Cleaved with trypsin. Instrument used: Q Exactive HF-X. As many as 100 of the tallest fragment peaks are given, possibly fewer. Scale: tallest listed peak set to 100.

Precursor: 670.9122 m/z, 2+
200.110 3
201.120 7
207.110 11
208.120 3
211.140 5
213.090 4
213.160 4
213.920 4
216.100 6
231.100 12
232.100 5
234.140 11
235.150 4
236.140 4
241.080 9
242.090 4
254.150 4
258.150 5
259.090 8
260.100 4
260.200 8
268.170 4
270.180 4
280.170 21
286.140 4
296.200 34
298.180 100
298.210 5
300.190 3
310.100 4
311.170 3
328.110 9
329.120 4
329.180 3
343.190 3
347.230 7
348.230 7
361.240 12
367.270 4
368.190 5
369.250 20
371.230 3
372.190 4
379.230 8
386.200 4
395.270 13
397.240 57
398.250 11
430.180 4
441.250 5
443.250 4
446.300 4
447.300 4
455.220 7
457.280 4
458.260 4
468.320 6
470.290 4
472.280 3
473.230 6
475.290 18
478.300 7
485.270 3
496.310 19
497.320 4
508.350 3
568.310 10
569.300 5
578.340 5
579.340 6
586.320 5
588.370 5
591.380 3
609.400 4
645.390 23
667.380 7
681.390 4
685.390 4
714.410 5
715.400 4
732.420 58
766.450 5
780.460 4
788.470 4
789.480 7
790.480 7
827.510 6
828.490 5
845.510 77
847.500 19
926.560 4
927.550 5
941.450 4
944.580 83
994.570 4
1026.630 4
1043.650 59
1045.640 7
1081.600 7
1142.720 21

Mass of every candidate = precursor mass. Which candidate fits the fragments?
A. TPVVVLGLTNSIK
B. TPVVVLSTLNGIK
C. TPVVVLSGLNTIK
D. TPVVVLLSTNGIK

C, TPVVVLSGLNTIK.

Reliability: 99%
Ions assigned: b3 at 298.180, y9 at 944.580, y8 at 845.510, y10 at 1043.650, y7 at 732.420, b4 at 397.240, int. PVV at 296.200, y6 at 645.390, b3-H2O at 280.170, y11 at 1142.720, a4 at 369.250, b5 at 496.310, y4 at 475.290, y3 at 361.240, b4-H2O at 379.230, y2 at 260.200, b5-H2O at 478.300, a5 at 468.320, int. NT at 216.100, y8-H2O at 827.510, y9-NH3 at 927.550, y8-NH3 at 828.490, y5 at 588.370, y7-H2O at 714.410, a3 at 270.180, y10-NH3 at 1026.630, y9-H2O at 926.560, int. SGLN at 372.190, int. VL at 213.160, y4-NH3 at 458.260, b6 at 609.400, y4-H2O at 457.280, y7-NH3 at 715.400, int. VLS at 300.190, int. LSGL at 371.230, int. LNT-H2O at 311.170, int. PVVVL at 508.350, b6-H2O at 591.380, int. LNT at 329.180